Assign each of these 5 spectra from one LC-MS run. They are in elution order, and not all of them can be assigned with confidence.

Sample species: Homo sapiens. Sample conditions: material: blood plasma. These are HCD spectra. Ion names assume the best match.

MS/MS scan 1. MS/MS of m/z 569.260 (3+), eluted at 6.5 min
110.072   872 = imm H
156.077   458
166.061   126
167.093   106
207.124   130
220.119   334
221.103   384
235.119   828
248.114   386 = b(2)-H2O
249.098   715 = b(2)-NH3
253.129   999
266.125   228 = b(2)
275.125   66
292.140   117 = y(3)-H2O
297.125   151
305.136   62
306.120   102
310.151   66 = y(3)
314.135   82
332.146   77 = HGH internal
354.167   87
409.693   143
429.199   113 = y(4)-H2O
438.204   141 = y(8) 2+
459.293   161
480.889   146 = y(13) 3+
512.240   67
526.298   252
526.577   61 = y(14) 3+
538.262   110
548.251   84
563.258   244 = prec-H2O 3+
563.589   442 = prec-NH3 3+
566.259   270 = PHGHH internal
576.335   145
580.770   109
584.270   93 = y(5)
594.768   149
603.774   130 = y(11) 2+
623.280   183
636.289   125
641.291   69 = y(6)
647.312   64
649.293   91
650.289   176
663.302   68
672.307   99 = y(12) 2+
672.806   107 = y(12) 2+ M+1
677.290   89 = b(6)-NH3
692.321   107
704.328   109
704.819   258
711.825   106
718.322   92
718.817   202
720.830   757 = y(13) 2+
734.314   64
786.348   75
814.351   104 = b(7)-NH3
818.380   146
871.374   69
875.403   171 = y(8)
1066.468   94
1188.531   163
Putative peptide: QHPHGHHPHGHHPHG (confidence 99%)
Elemental formula: C74H96N32O17 | From protein: Histidine-rich glycoprotein (HRG, P04196) | Organism: Homo sapiens

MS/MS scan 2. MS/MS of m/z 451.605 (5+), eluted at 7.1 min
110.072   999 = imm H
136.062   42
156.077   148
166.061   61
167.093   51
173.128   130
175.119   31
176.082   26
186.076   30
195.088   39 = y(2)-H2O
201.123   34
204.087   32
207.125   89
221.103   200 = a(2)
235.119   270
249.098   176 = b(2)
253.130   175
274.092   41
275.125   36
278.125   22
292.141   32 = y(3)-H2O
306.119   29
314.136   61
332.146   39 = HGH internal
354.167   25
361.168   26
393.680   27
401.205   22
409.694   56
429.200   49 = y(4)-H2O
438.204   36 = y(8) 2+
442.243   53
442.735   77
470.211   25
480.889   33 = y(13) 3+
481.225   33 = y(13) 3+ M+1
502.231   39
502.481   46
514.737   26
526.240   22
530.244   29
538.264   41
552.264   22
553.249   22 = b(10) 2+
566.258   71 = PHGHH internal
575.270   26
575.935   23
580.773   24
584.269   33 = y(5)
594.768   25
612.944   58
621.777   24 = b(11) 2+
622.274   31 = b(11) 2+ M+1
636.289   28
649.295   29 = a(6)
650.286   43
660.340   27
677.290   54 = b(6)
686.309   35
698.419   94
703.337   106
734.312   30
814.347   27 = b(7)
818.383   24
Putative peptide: [Gln->pyro-Glu]-QHPHGHHPHGHHPHGHHPHG (confidence 90%)
Elemental formula: C99H124N42O22 | From protein: Histidine-rich glycoprotein (HRG, P04196) | Organism: Homo sapiens

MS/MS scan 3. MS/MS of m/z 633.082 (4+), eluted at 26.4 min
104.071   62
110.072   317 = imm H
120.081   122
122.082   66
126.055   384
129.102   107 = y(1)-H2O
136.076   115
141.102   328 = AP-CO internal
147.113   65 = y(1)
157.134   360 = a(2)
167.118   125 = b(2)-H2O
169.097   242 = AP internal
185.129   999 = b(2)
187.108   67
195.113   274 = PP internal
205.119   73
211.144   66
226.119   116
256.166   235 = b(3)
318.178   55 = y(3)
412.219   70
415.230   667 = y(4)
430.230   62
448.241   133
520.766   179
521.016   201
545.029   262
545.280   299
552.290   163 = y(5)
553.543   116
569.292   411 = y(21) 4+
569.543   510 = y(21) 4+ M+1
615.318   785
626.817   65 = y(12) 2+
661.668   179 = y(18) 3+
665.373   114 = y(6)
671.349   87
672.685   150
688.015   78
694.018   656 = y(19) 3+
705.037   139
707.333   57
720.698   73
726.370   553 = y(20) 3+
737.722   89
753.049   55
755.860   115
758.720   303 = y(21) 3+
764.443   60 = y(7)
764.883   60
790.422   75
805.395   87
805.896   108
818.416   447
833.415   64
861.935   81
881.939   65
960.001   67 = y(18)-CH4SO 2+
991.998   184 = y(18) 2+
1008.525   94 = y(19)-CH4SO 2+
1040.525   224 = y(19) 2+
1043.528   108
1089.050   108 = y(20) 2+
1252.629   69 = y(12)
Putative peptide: LAAPPPPVLM[Oxidation]HHGESSQVLHPGNK (confidence 99%)
Elemental formula: C112H177N33O32S | From protein: Alpha-1B-glycoprotein (A1BG, P04217) | Organism: Homo sapiens

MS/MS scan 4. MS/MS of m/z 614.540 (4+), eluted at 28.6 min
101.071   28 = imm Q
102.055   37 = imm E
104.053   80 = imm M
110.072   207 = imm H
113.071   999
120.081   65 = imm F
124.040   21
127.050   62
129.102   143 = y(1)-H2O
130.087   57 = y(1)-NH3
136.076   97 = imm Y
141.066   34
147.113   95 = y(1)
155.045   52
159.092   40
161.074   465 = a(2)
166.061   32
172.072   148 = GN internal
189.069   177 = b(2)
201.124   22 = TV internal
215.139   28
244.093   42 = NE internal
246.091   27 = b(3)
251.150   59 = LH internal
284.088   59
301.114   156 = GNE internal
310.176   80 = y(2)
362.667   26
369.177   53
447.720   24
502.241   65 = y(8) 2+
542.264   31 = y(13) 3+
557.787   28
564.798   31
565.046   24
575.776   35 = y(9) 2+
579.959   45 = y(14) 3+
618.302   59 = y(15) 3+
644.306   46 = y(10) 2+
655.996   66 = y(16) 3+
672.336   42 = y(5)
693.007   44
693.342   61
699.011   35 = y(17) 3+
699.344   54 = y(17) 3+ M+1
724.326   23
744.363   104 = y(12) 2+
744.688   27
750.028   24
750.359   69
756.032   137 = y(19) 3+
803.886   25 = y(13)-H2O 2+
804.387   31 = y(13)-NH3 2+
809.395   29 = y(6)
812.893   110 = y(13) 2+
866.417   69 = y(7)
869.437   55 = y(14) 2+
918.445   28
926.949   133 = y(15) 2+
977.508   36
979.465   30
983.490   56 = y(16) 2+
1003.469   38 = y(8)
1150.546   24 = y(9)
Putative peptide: GMGNEIDLHTVHFHGHSFQYK isolated at M+1 (confidence 65%); else GMGN[Deamidated]EIDLHTVHFHGHSFQYK (confidence 25%)
Either deamidation, or the instrument picked a heavier isotope.
From protein: Ceruloplasmin (CP, P00450) | Organism: Homo sapiens

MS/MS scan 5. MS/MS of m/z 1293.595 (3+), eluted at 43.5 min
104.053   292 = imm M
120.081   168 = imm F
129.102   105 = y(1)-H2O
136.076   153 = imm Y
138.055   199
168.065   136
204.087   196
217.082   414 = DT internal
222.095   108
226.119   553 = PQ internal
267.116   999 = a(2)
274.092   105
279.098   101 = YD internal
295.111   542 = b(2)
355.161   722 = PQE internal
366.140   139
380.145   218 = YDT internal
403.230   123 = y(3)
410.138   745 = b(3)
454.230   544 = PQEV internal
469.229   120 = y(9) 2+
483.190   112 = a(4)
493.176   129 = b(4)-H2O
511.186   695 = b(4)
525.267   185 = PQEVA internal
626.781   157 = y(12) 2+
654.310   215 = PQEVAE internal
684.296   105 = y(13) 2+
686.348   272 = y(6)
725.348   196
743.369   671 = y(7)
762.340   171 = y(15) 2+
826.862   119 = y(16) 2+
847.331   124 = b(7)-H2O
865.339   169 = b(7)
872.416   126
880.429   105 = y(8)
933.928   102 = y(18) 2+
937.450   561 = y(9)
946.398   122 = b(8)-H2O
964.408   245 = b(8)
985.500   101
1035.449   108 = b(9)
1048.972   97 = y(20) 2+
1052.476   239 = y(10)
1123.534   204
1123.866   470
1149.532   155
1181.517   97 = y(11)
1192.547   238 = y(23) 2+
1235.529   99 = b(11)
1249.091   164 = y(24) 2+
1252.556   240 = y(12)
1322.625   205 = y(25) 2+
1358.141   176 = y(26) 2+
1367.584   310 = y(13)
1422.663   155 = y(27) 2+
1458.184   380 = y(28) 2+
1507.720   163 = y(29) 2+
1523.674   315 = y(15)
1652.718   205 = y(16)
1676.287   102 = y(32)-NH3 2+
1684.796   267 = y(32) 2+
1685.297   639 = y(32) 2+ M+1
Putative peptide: MYDTPQEVAEAFLSSLTETIEGVDAEDGHGPGEQQK (confidence 99%)
Elemental formula: C165H252N42O64S | From protein: Complement factor B (CFB, P00751) | Organism: Homo sapiens